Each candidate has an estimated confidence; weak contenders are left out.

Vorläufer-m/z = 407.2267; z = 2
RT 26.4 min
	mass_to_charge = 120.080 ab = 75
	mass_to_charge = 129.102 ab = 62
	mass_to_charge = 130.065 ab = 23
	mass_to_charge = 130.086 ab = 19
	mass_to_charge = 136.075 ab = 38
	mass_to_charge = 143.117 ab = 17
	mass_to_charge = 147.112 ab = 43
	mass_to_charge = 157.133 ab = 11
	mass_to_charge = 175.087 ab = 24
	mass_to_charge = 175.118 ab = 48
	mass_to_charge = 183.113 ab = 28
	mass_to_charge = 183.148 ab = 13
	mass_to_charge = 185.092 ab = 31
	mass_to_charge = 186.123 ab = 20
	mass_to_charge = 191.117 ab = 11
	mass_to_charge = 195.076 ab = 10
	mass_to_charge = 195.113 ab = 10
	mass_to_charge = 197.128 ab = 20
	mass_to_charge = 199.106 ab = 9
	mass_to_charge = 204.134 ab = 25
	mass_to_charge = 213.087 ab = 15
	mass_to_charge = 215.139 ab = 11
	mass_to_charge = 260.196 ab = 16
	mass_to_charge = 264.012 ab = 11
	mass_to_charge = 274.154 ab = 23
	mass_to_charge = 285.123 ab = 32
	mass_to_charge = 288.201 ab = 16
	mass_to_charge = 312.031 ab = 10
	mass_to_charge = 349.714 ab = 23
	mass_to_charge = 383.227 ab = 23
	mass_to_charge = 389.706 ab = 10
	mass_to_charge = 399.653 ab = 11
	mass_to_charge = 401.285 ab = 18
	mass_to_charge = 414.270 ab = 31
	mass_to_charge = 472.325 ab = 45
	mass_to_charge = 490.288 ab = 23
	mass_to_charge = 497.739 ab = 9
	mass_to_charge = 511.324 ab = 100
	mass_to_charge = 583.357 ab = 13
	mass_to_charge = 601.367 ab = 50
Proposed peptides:
1. DPEAIIR: uncertain, 50%
2. DPEALLR: uncertain, 50%
The I/L forms fit the peaks equally well.
Neutral mass: 812.439 Da
Ions assigned (first sequence): 175.118 (y1) | 185.092 (a2) | 195.076 (b2-H2O) | 213.087 (b2) | 288.201 (y2) | 349.714 (y6²⁺) | 401.285 (y3) | 472.325 (y4) | 583.357 (y5-H2O) | 601.367 (y5)

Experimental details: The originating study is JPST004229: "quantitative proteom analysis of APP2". Organism(s): Arabidopsis thaliana. The digestion used trypsin. The mass spectrometer used was Orbitrap Exploris 480, with HCD as the fragmentation method.